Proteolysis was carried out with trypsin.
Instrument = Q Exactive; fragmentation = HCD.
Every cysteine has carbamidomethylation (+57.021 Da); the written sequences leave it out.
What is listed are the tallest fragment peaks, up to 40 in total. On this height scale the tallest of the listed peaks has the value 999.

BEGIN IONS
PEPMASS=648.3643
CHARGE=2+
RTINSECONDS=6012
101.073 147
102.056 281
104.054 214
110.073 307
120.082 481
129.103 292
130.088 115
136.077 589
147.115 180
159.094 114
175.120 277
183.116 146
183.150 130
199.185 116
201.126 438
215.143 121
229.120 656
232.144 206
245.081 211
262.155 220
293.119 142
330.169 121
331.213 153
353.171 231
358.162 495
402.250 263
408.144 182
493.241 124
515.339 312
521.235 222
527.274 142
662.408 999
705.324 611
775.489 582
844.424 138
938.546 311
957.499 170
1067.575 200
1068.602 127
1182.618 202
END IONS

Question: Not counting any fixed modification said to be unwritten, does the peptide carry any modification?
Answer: No modification to report.

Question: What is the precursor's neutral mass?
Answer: 1294.714 Da, calculated as (m/z − 1.00728) × 2.

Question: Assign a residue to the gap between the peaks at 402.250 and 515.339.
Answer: Gap: 113.089 | Match: leucine or isoleucine (L/I) | Residue mass: 113.084

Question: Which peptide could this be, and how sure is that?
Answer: LDEYIFLAVGR 0.99

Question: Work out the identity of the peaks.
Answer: 102.056 -> immonium E, 120.082 -> immonium F, 136.077 -> immonium Y, 175.120 -> y1, 201.126 -> a2, 229.120 -> b2, 232.144 -> y2, 245.081 -> DE internal, 330.169 -> a3, 331.213 -> y3, 358.162 -> b3, 402.250 -> y4, 408.144 -> DEY internal, 515.339 -> y5, 521.235 -> b4, 662.408 -> y6, 775.489 -> y7, 938.546 -> y8, 1067.575 -> y9, 1182.618 -> y10